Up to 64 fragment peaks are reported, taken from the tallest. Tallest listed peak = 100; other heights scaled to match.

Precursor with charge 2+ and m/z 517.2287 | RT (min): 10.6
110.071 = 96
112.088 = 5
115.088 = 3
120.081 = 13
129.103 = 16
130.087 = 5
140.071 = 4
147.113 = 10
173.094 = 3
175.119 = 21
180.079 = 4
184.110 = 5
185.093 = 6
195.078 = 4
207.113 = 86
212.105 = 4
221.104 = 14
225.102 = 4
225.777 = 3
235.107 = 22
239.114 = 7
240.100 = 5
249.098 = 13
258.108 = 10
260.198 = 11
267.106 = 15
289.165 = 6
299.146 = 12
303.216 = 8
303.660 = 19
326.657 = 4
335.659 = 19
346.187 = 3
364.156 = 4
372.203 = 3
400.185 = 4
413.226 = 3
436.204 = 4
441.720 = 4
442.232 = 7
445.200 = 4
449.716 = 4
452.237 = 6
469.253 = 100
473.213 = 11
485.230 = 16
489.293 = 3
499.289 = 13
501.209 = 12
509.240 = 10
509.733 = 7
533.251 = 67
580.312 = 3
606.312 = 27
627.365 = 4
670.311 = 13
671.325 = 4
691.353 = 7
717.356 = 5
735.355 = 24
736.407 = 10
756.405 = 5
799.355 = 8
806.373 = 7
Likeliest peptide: SFEHPM(+15.99)NR - almost certain
Modified residues: oxidation on M6; Molecular formula: C43H64N14O14S; Calculated monoisotopic mass: 1032.4447 Da; Precursor error: -1.8 ppm; Matched intensity: 68%; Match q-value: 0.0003; Precursor neutral mass: 1032.443 Da
Peak identities: immonium H 110.071, immonium R-17 112.088, immonium F 120.081, y1 175.119, a2 207.113, b2 235.107, y2 289.165, y5-64(2+) 303.660, y5(2+) 335.659, b3 364.156, y3-64 372.203, y6(2+) 400.185, y3 436.204, y4-64 469.253, a4 473.213, precursor-64(2+) 485.230, b4 501.209, y4 533.251, y5-64 606.312, y5 670.311, y6-64 735.355, y6 799.355

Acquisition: In terms of species, the sample is from Triticum aestivum. Recorded for this sample: material: protoplasts; genotype: transient expression of TaSGT1-GFP; treatment: bait TaSGT1-GFP; time: 16 h after transfection; extract: immunoprecipitation eluate. The protease used was trypsin. MS/MS fragmentation: HCD.